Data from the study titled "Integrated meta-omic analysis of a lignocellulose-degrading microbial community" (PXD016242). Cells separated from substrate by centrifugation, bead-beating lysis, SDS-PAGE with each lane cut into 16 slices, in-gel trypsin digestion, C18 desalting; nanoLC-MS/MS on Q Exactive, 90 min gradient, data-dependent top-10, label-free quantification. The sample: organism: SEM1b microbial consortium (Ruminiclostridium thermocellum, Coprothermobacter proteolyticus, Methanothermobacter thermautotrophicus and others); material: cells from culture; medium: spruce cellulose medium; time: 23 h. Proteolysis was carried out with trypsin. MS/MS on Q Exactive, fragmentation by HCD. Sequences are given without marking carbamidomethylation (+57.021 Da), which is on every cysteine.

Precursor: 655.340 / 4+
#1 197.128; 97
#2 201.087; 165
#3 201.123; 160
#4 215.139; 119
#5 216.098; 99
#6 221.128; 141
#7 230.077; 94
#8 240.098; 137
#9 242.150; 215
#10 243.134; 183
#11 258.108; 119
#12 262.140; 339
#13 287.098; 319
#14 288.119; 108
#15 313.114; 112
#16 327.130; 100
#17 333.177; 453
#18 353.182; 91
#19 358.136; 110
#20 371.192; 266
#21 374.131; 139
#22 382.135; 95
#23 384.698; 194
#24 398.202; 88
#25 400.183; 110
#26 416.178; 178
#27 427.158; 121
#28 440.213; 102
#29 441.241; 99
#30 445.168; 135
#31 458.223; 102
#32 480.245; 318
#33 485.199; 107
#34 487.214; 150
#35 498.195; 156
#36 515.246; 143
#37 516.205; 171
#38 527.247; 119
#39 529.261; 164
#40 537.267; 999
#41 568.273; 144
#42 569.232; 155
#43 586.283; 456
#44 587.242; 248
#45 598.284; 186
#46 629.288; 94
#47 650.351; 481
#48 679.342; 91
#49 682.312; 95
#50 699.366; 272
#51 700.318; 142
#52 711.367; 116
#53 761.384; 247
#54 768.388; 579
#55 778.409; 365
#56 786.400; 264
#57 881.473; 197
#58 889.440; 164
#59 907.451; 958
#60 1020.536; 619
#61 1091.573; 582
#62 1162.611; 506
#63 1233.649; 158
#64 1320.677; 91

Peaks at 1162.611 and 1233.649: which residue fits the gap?
Here the gap is 71.038, a match for alanine (A) with its residue mass of 71.037.

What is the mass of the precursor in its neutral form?
2617.331 Da [(m/z − 1.00728) × 4].

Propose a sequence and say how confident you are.
AVAESGAISIIGGGDSAAAIEQLGFADK (confident, 99%)

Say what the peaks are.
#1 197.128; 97 n/a
#2 201.087; 165 int AE
#3 201.123; 160 int IS
#4 215.139; 119 int IE-28
#5 216.098; 99 int SGA
#6 221.128; 141 n/a
#7 230.077; 94 int GGD
#8 240.098; 137 int EQ-18
#9 242.150; 215 b3
#10 243.134; 183 int IE
#11 258.108; 119 int EQ
#12 262.140; 339 y2
#13 287.098; 319 int GGGD
#14 288.119; 108 int AES
#15 313.114; 112 n/a
#16 327.130; 100 n/a
#17 333.177; 453 y3
#18 353.182; 91 b4-18
#19 358.136; 110 n/a
#20 371.192; 266 b4
#21 374.131; 139 n/a
#22 382.135; 95 n/a
#23 384.698; 194 n/a
#24 398.202; 88 n/a
#25 400.183; 110 n/a
#26 416.178; 178 n/a
#27 427.158; 121 n/a
#28 440.213; 102 b5-18
#29 441.241; 99 n/a
#30 445.168; 135 n/a
#31 458.223; 102 b5
#32 480.245; 318 y4
#33 485.199; 107 n/a
#34 487.214; 150 n/a
#35 498.195; 156 n/a
#36 515.246; 143 b6
#37 516.205; 171 n/a
#38 527.247; 119 n/a
#39 529.261; 164 n/a
#40 537.267; 999 y5
#41 568.273; 144 b7-18
#42 569.232; 155 n/a
#43 586.283; 456 b7
#44 587.242; 248 n/a
#45 598.284; 186 n/a
#46 629.288; 94 n/a
#47 650.351; 481 y6
#48 679.342; 91 n/a
#49 682.312; 95 n/a
#50 699.366; 272 b8
#51 700.318; 142 n/a
#52 711.367; 116 n/a
#53 761.384; 247 y7-17
#54 768.388; 579 b9-18
#55 778.409; 365 y7
#56 786.400; 264 b9
#57 881.473; 197 b10-18
#58 889.440; 164 y8-18
#59 907.451; 958 y8
#60 1020.536; 619 y9
#61 1091.573; 582 y10
#62 1162.611; 506 y11
#63 1233.649; 158 y12
#64 1320.677; 91 y13

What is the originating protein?
Phosphoglycerate kinase (pgk, A3DBQ0, Acetivibrio thermocellus), residues 341 to 368.

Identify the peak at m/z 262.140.
The annotation at m/z 262.140 is y2, which stands for the last 2 residues (DK), charge 1+.

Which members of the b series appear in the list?
b3, b4, b5, b6, b7, b8 and b9.